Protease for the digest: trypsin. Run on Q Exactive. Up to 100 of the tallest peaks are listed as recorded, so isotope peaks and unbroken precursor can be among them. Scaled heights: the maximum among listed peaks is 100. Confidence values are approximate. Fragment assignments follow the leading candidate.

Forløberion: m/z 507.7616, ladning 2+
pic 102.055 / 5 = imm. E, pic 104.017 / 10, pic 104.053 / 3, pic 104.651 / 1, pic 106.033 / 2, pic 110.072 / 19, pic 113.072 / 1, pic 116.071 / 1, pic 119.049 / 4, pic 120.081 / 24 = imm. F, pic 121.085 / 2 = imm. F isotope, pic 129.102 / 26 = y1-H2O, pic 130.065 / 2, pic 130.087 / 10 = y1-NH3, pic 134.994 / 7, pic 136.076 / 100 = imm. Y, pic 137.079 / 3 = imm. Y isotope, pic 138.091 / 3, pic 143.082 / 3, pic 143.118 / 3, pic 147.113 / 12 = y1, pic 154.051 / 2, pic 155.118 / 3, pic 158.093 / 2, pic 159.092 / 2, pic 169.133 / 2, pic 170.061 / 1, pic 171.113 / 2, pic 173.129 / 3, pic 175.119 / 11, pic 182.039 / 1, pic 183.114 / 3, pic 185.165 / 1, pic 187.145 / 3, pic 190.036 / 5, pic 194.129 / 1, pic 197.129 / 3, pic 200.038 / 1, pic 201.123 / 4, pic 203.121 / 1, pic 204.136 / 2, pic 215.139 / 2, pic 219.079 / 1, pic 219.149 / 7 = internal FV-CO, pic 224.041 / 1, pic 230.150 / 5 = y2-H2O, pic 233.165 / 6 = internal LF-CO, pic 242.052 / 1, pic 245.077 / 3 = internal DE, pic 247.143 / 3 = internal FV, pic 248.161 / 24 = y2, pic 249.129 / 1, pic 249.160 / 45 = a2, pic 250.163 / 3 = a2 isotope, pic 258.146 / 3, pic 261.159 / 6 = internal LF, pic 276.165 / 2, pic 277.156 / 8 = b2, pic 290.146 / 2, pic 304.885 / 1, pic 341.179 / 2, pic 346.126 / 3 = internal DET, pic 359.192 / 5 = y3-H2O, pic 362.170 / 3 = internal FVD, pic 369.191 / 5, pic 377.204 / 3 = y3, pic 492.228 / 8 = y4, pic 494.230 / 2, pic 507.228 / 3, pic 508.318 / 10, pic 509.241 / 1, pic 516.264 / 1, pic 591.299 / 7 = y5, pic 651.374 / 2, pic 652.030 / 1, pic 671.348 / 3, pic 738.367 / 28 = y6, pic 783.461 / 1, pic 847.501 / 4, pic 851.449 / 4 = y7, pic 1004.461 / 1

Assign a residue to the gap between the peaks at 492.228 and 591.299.
Delta = 99.071; match: valine (V) (residue mass 99.068).

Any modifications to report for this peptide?
No, nothing to report.

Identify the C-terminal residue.
Lysine, i.e. K.

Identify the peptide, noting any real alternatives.
YLFVDETK
Posterior probability: 99%

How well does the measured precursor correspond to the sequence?
The mass error is +1.7 ppm, as the calculated m/z is 507.7608.

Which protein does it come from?
DNA methyltransferase A (dnmA, O31504), residues 577 to 584.

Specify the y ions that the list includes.
y1, y2, y3, y4, y5, y6 and y7.